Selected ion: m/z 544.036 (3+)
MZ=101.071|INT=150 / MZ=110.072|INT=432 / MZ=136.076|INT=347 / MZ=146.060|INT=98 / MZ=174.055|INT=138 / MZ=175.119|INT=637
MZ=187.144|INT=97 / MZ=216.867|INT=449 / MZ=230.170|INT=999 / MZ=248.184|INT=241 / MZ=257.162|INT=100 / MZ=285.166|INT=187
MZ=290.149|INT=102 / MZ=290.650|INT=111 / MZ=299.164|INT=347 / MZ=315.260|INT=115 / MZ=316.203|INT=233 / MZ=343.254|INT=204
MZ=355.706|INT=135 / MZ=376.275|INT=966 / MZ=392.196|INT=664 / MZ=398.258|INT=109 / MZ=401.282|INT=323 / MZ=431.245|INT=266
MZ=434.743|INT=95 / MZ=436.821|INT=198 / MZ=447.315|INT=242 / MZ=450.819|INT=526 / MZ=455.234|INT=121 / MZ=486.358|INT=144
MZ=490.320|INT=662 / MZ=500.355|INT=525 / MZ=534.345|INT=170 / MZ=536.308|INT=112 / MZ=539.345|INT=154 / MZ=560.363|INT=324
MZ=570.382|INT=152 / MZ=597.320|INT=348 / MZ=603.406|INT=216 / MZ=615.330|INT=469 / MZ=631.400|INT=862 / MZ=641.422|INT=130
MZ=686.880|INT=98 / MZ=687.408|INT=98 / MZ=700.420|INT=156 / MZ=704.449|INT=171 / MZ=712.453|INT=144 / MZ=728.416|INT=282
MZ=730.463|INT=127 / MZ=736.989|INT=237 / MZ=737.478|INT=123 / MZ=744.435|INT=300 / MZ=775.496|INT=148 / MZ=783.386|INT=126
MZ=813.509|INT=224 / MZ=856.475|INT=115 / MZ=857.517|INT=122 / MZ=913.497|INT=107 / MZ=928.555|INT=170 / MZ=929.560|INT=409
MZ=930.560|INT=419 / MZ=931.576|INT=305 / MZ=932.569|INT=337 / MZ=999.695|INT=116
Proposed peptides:
1. (tmt)-K(tmt)ITVVPSAK(tmt) 95%
Mods: a TMT 6/10/11-plex tag on the N-terminus, a TMT 6/10/11-plex tag on K1 and a TMT 6/10/11-plex tag on K9
Molecular formula: C67[13C]12H139N14[15N]3O18
Calculated monoisotopic mass: 1629.0798 Da
Share of listed intensity explained: 30%
Bond coverage: 6 of 8
Annotated peaks: 230.170 intact tag | 316.203 y4^2 | 376.275 y1 | 401.282 b3^2 | 447.315 y2 | 450.819 b4^2 | 500.355 b5^2 | 534.345 y3 | 631.400 y4 | 712.453 y5-H2O | 730.463 y5 | 999.695 b5

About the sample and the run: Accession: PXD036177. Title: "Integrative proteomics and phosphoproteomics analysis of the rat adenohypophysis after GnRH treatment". Species: Rattus norvegicus. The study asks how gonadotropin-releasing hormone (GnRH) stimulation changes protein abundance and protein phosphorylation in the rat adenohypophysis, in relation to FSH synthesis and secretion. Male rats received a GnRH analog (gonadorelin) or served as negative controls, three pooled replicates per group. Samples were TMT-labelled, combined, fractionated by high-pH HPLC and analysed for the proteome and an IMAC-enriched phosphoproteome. Experimental condition: material: adenohypophysis; multiplexed conditions: negative control and GnRH (gonadorelin) treated. Proteins were proteolysed with trypsin. Instrument and fragmentation method: Q Exactive HF, HCD.